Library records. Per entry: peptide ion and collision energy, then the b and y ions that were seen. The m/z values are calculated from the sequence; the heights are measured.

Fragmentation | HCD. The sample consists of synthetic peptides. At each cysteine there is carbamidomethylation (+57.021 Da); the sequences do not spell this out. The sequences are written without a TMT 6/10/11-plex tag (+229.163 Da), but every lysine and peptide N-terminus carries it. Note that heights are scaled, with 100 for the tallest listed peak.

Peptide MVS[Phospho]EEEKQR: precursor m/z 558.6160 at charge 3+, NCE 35
(175.119,79) "y1" / (303.178,7) "y2" / (330.721,57) "y3^2+" / (361.211,33) "b1" / (395.243,91) "y4^2+" / (459.764,100) "y5^2+"
(460.279,54) "b2" / (524.285,72) "y6^2+" / (750.365,7) "b8^2+"

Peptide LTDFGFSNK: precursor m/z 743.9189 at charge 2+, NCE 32
(343.254,44) "b1" / (376.276,18) "y1" / (444.302,16) "b2" / (490.319,12) "y2" / (559.329,100) "b3" / (577.351,23) "y3"
(706.397,16) "b4" / (724.419,13) "y4" / (763.419,13) "b5" / (781.441,29) "y5" / (910.487,16) "b6" / (928.509,78) "y6"
(997.519,8) "b7" / (1043.536,17) "y7" / (1111.562,9) "b8" / (1144.584,48) "y8"

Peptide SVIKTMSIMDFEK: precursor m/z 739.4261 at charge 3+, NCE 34
(317.202,17) "b1" / (376.276,58) "y1" / (416.271,17) "b2" / (443.810,25) "b4^2+" / (494.334,36) "b5^2+" / (505.318,22) "y2"
(529.355,14) "b3" / (559.854,50) "b6^2+" / (603.370,86) "b7^2+" / (652.387,72) "y3" / (659.912,53) "b8^2+" / (725.432,44) "b9^2+"
(767.414,36) "y4" / (782.946,100) "b10^2+" / (844.462,11) "y10^2+" / (856.480,14) "b11^2+" / (898.454,33) "y5" / (901.004,14) "y11^2+"
(921.001,17) "b12^2+" / (950.538,11) "y12^2+" / (1011.538,8) "y6" / (1098.570,14) "y7" / (1229.611,6) "y8" / (1330.658,3) "y9"

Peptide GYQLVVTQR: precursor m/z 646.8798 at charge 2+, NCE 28
(175.119,100) "y1" / (287.192,24) "b1" / (303.178,8) "y2" / (404.225,13) "y3" / (422.256,11) "y7^2+" / (450.255,27) "b2"
(503.294,17) "y4" / (578.314,41) "b3" / (602.362,23) "y5" / (691.398,70) "b4" / (715.446,22) "y6" / (790.466,86) "b5"
(843.505,17) "y7" / (889.534,69) "b6" / (990.582,21) "b7" / (1118.641,20) "b8"

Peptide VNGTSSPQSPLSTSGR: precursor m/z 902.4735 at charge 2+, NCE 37
(175.119,100) "y1" / (232.140,7) "y2" / (319.172,12) "y3" / (329.239,58) "b1" / (420.220,10) "y4" / (443.282,26) "b2"
(500.303,12) "b3" / (507.252,11) "y5" / (601.351,27) "b4" / (620.336,5) "y6" / (688.383,25) "b5" / (717.389,35) "y7"
(775.415,56) "b6" / (872.468,7) "b7" / (1000.526,20) "b8" / (1029.532,50) "y10" / (1087.558,29) "b9" / (1116.564,12) "y11"
(1203.596,18) "y12" / (1297.695,5) "b11" / (1304.644,6) "y13" / (1361.666,18) "y14" / (1475.708,35) "y15" / (1629.828,12) "b15"

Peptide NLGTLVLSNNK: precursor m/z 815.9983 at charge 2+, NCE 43
(344.213,100) "b1" / (376.276,27) "y1" / (457.297,29) "b2" / (490.319,21) "y2" / (514.319,32) "b3" / (604.362,15) "y3"
(615.366,58) "b4" / (691.394,32) "y4" / (728.450,51) "b5" / (804.478,27) "y5" / (827.519,34) "b6" / (903.546,12) "y6"
(940.603,10) "b7" / (1016.630,4) "y7" / (1027.635,3) "b8" / (1117.678,3) "y8" / (1141.678,1) "b9" / (1174.699,6) "y9"
(1287.783,2) "y10"

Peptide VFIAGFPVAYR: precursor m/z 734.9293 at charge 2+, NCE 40
(175.119,75) "y1" / (329.239,100) "b1" / (338.182,10) "y2" / (409.219,11) "y3" / (476.307,65) "b2" / (508.288,5) "y4"
(589.391,20) "b3" / (605.341,19) "y5" / (660.428,19) "b4" / (717.450,45) "b5" / (752.409,3) "y6" / (809.430,8) "y7"
(864.518,25) "b6" / (880.468,15) "y8" / (993.552,6) "y9" / (1140.620,7) "y10"

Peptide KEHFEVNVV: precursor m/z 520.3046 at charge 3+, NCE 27
(118.086,5) "y1" / (217.155,5) "y2" / (427.268,2) "b3^2+" / (500.803,3) "b4^2+" / (565.324,14) "b5^2+" / (614.858,19) "b6^2+"
(671.880,100) "b7^2+" / (721.414,20) "b8^2+"

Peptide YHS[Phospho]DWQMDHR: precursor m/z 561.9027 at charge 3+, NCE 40
(156.593,1) "y2^2+" / (175.119,32) "y1" / (265.650,5) "b2^2+" / (312.178,100) "y2" / (349.149,1) "b3^2+" / (393.234,18) "b1"
(406.663,5) "b4^2+" / (427.205,6) "y3" / (530.292,8) "b2" / (558.245,15) "y4" / (686.304,10) "y5" / (812.318,1) "b4"

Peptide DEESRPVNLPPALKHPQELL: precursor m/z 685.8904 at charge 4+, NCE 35
(132.102,4) "y1" / (245.186,2) "y2" / (345.197,8) "b1" / (423.711,18) "b5^2+" / (474.240,6) "b2" / (502.287,1) "y4"
(521.772,3) "b7^2+" / (578.793,22) "b8^2+" / (599.340,18) "y5" / (603.282,15) "b3" / (635.335,30) "b9^2+" / (669.054,90) "b14^3+"
(683.862,7) "b10^2+" / (690.314,2) "b4" / (713.426,3) "y17^3+" / (714.741,100) "b15^3+" / (732.388,2) "b11^2+" / (736.445,5) "y11^2+"
(747.091,1) "b16^3+" / (767.907,12) "b12^2+" / (789.778,2) "b17^3+" / (824.449,5) "b13^2+" / (832.792,3) "b18^3+" / (1269.664,1) "b9"
(1374.831,1) "y10"

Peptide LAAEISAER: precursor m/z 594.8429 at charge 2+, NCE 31
(175.119,100) "y1" / (304.162,7) "y2" / (343.254,57) "b1" / (414.291,29) "b2" / (462.231,10) "y4" / (485.328,17) "b3"
(575.315,37) "y5" / (614.371,75) "b4" / (704.357,8) "y6" / (727.455,30) "b5" / (775.394,20) "y7" / (814.487,28) "b6"
(846.432,65) "y8" / (885.524,22) "b7" / (1014.567,49) "b8"

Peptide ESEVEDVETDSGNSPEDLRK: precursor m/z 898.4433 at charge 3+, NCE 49
(266.692,2) "y2^2+" / (323.234,11) "y3^2+" / (359.213,52) "b1" / (376.276,43) "y1" / (380.748,1) "y4^2+" / (446.245,38) "b2"
(532.377,3) "y2" / (537.311,1) "y7^2+" / (575.287,100) "b3" / (645.461,23) "y3" / (674.356,31) "b4" / (760.488,2) "y4"
(803.398,17) "b5" / (918.425,61) "b6" / (986.583,3) "y6" / (1017.494,4) "b7" / (1146.536,2) "b8" / (1331.712,1) "y10"

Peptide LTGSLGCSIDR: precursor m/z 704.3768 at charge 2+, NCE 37
(175.119,100) "y1" / (290.146,5) "y2" / (343.254,39) "b1" / (403.230,4) "y3" / (444.302,13) "b2" / (490.262,6) "y4"
(501.323,8) "b3" / (588.355,29) "b4" / (650.293,3) "y5" / (701.440,18) "b5" / (707.314,10) "y6" / (758.461,21) "b6"
(820.398,5) "y7" / (907.430,6) "y8" / (918.492,14) "b7" / (964.452,20) "y9" / (1005.524,18) "b8" / (1065.499,51) "y10"
(1118.608,4) "b9" / (1233.635,31) "b10"